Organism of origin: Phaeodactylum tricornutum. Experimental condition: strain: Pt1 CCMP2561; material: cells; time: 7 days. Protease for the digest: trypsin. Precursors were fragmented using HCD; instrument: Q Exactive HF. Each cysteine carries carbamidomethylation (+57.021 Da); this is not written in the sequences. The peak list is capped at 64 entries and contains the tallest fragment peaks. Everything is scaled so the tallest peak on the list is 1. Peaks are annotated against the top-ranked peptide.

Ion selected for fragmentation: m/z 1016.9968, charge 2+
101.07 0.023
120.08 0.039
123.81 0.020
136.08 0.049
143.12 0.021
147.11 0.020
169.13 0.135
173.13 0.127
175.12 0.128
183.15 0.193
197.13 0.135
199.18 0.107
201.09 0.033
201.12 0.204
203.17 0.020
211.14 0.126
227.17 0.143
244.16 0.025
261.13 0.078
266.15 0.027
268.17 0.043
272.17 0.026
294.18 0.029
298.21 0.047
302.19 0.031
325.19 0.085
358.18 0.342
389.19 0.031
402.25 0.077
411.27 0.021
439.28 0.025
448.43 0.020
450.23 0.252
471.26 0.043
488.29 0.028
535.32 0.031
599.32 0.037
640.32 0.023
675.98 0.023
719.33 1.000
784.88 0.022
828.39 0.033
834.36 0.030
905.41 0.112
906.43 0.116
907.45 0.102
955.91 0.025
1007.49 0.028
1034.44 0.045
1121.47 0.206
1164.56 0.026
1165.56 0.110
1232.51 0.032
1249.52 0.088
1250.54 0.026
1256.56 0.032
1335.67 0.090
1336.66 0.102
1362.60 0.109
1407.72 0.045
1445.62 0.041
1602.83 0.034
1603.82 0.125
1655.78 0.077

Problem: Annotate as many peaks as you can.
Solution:
175.12  y1 +R
450.23  y4 +SST
719.33  y7 +PGD
834.36  y8 +D
1034.44  y10 +EA
1121.47  y11 +S
1249.52  y12 +Q
1362.60  y13 +L
201.12  b2 +SI
1655.78  y16-CH4SO
173.13  a2
183.15  internal IP-CO
199.18  internal II-CO
201.09  internal EA
211.14  internal IP
227.17  internal II
261.13  internal IM[Oxidation]
358.18  internal PIM[Oxidation]
389.19  internal M[Oxidation]LQ
471.26  internal IPIM[Oxidation]
599.32  internal PIM[Oxidation]LQ
101.07  imm. Q

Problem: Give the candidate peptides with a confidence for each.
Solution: SIIPIM[Oxidation]LQSEADPGDSSTR
Match probability: 99%

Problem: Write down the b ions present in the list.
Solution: b2.

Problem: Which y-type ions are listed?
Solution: y1, y4, y7, y8, y10, y11, y12 and y13.

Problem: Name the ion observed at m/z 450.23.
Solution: It is y4 at m/z 450.23: the last 4 residues (SSTR), charge 1+.